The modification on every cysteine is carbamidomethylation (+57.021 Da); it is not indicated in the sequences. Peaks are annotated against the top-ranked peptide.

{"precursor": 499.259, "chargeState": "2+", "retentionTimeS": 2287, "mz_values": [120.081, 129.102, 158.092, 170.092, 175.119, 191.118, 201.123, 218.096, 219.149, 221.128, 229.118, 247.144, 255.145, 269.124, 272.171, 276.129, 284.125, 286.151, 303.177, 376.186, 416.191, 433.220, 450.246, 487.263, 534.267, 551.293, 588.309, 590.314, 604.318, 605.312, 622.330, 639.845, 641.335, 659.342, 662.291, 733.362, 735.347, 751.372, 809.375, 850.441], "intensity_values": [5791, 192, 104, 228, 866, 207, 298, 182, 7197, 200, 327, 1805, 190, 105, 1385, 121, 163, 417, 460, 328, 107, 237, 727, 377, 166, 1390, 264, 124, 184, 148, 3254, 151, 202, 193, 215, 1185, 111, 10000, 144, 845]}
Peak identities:
mz,ion
175.12,y1
303.18,y2
450.25,y3
551.29,y4
622.33,y5
751.37,y6
850.44,y7
247.14,b2
376.19,b3
158.09,y1-NH3
286.15,y2-NH3
433.22,y3-NH3
534.27,y4-NH3
604.32,y5-H2O
733.36,y6-H2O
219.15,a2
201.12,internal VE-CO
229.12,internal VE
120.08,imm. F
Leading candidate: FVEATFQR
Confidence: secure, 99%
Next best: -
Theoretical neutral mass: 996.5029 Da
Explained intensity: 88%
Protein's organism: Homo sapiens

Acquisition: Sample organism: Homo sapiens. Spectra were acquired by HCD fragmentation.